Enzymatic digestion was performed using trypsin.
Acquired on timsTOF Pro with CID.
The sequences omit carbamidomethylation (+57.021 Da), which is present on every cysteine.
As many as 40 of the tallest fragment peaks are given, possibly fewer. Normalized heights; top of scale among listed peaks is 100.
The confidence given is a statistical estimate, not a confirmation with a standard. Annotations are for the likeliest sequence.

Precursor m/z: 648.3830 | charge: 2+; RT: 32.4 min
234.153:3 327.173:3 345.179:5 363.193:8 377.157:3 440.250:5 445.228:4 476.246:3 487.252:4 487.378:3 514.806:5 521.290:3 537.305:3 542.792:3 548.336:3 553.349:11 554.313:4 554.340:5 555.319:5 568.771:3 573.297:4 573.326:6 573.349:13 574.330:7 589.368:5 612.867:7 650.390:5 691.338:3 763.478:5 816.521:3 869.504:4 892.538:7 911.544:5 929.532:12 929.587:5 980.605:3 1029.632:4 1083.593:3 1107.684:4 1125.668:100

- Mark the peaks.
  345.179 (y3-H2O), 363.193 (y3), 440.250 (int PVDK), 514.806 (y9 2+), 555.319 (y5-H2O), 573.326 (y5), 612.867 (y11 2+), 650.390 (int PVDKLP), 929.532 (y8), 1125.668 (y10)

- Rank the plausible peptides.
  AVPVDKLPLESK
Confidence: 99%

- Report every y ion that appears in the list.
  y3, y5, y8, y9, y10 and y11.

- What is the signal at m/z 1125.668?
  m/z 1125.668 is identified as y10, representing the last 10 residues (PVDKLPLESK), charge 1+.

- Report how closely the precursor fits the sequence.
  The error is +1.4 ppm relative to the theoretical m/z of 648.3821.